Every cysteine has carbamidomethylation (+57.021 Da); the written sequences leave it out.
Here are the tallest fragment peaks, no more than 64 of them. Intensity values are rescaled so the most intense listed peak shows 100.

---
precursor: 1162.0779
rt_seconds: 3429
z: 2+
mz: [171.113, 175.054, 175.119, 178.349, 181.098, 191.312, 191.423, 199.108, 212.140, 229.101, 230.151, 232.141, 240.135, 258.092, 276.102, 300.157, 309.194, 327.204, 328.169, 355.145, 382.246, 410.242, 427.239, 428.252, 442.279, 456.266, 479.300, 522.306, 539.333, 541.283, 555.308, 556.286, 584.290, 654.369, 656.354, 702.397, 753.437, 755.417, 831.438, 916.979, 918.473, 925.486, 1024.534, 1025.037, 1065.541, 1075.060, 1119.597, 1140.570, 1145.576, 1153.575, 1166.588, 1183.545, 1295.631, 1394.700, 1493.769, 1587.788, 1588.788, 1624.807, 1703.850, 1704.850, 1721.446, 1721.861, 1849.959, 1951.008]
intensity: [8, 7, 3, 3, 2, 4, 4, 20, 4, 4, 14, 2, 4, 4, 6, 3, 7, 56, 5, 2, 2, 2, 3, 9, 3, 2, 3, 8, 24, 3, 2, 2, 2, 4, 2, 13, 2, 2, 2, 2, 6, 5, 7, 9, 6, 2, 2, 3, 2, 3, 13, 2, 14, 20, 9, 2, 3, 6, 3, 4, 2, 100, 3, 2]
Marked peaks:
| m/z | ion |
|---|---|
| 171.113 | int. LG |
| 175.054 | b1 |
| 175.119 | y1 |
| 181.098 | int. TP-H2O |
| 199.108 | int. TP |
| 212.140 | int. TK-H2O |
| 229.101 | int. PM |
| 230.151 | int. TK |
| 232.141 | y2 |
| 258.092 | b2-H2O |
| 276.102 | b2 |
| 300.157 | int. TPT |
| 309.194 | int. PTK-H2O |
| 327.204 | int. PTK |
| 328.169 | int. PMV |
| 355.145 | b3-H2O |
| 427.239 | int. PMVV |
| 428.252 | int. TPTK |
| 442.279 | y4 |
| 456.266 | int. KPMV |
| 522.306 | y5-NH3 |
| 539.333 | y5 |
| 556.286 | int. PMVVE |
| 584.290 | b5-H2O |
| 654.369 | int. PTKPMV |
| 702.397 | y6 |
| 831.438 | y7 |
| 918.473 | y8 |
| 925.486 | y16++ |
| 1024.534 | y18++ |
| 1025.037 | y18++ 13C |
| 1065.541 | y9 |
| 1075.060 | y19++ |
| 1153.575 | precursor-NH3++ |
| 1166.588 | y10 |
| 1295.631 | y11 |
| 1394.700 | y12 |
| 1493.769 | y13 |
| 1624.807 | y14 |
| 1703.850 | y15-H2O |
| 1704.850 | y15-NH3 |
| 1721.861 | y15 |
| 1849.959 | y16 |
| 1951.008 | y17 |
Assignment: (+43.01)-MTPTKPMVVETFSEYPPLGR [0.90]
PTMs: carbamylation on the N-terminus
Calculated monoisotopic mass: 2322.1388 Da
Error: +1.0 ppm
Cleavages seen: 18 of 19
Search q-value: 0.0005
Precursor neutral mass: 2322.141 Da
Residues the ladder does not order: P17-L18

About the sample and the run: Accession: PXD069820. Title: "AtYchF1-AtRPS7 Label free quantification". The sample is from Arabidopsis thaliana. Label-free proteomics of Arabidopsis seedlings overexpressing AtYchF1 or AtRPS7 in their respective knockdown mutant backgrounds. Lines expressing interaction-deficient mutant forms are included to assess the functional significance of the YchF1–RPS7 interaction, with Columbia wild type as a control. The sample: material: whole seedlings; time: 11 days old. Protein cleavage by trypsin. Spectra from Orbitrap Fusion Lumos, fragmentation method HCD.